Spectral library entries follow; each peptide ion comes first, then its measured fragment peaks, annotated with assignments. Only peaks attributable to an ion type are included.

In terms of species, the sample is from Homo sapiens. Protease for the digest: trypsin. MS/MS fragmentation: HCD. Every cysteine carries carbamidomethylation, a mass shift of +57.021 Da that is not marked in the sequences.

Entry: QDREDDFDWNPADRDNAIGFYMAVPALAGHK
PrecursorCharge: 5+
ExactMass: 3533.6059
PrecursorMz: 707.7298
mz_values: [120.08,136.08,159.09,169.10,295.11,301.13,302.11,341.19,347.21,366.15,368.16,412.23,497.78,502.19,511.20,525.32,547.30,595.73,596.35,604.24,644.26,652.25,652.75,661.26,681.36,693.40,738.72,742.26,759.29,792.47,863.51,889.33,906.36,994.55,1003.38,1004.36,1021.39,1030.92,1107.46,1157.63,1181.00,1189.51,1207.47]
intensity_values: [122,121,205,22,24,45,27,28,176,31,39,37,23,40,36,48,48,25,35,47,25,28,39,54,48,1000,73,51,61,133,181,25,36,92,28,77,225,39,24,28,31,28,32]
ann: ["immonium F","immonium Y","immonium W","PA internal","YM internal","WN internal","DW internal","y3","y7^2","YMA internal","GFY internal","y4","y10^2","b8-H2O^2","b8^2","y5","PALAGH internal","b9-NH3^2","y6","b9^2","b5","b10-H2O^2","b10-NH3^2","b10^2","y13^2","y7","y21^3","b6-NH3","b6","y8","y9","b7-NH3","b7","y10","b8-H2O","b8-NH3","b8","b17^2","b19-NH3^2","y11","b20-NH3^2","b20^2","b9"]
Certainty: 99%

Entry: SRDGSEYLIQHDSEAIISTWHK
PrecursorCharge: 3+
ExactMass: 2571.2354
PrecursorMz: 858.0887
mz_values: [199.18,227.17,253.09,266.16,284.17,470.25,571.31,632.26,643.80,644.31,658.33,701.32,712.35,744.84,767.37,771.41,795.32,800.35,809.36,832.92,835.88,836.36,844.88,852.08,852.42,880.41,884.49,901.42,908.41,955.53,957.97,992.47,993.49,1021.49,1043.50,1084.57,1121.56,1149.56,1171.61,1213.58,1269.61,1286.64,1423.70,1551.73]
intensity_values: [250,227,121,293,464,248,122,306,117,133,415,698,328,216,150,322,478,114,458,135,108,99,823,277,562,287,286,689,1000,272,284,91,132,804,237,121,230,654,517,256,100,527,281,90]
ann: ["LI-CO internal","LI internal","HD internal","y2-H2O","y2","y3","y4","b6","b11^2","b11^2 M+1","y5","b12^2","y12^2","b13^2","y13-H2O^2","y6","b7","b14-H2O^2","b14^2","y14^2","b15-H2O^2","b15-NH3^2","b15^2","precursor-H2O^3","precursor-NH3^3","a8","y7","b16^2","b8","y8","b17^2","b18-H2O^2","a9","b9","b19-NH3^2","y9","a10","b10","y10","b21^2","b11-NH3","y11","y12","y13"]
Certainty: 99%